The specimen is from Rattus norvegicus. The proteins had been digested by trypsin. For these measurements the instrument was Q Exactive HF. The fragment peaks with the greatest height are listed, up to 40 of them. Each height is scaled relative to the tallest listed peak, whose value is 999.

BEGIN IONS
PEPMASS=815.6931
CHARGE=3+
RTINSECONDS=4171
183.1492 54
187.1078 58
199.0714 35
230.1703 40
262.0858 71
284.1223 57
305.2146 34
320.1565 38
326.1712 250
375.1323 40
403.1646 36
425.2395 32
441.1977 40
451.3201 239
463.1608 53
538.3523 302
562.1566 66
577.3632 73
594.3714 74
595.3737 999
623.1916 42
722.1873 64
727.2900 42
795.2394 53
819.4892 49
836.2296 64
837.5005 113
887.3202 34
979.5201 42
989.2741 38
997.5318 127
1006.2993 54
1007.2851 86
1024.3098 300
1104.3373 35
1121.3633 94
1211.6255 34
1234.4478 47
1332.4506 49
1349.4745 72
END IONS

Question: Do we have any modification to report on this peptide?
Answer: Yes; carbamidomethylation on C4, carbamidomethylation on C5, carbamidomethylation on C14 and a TMTpro tag on K19.

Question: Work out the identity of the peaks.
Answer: y1 (451.32), y2 (538.35), y3 (595.37), y5 (837.50), y6 (997.53), y8 (1211.63), b4 (463.16), b5 (623.19), b7 (795.24), b9 (1024.31), b10 (1121.36), b11 (1234.45), b12 (1349.47), y3-H2O (577.36), y5-H2O (819.49), y6-H2O (979.52), b9-H2O (1006.30), b9-NH3 (1007.29), b10-NH3 (1104.34), b12-NH3 (1332.45), int DPI (326.17), int DVC(cam) (375.13), int C(cam)EI (403.16), int PIDV (425.24), int DPID (441.20), cleaved tag (305.21)

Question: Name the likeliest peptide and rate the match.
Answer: STNC(cam)C(cam)GDNDPIDVC(cam)EIGSK(tmtpro) (firm)

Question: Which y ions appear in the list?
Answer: y1, y2, y3, y5, y6 and y8.

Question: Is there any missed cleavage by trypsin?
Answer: It has none.

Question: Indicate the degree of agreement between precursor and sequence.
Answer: The m/z should be 815.6932 in theory, so the error is -0.2 ppm.

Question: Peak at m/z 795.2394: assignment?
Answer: m/z 795.2394, ion b7, the first 7 residues (STNCCGD), charge 1+.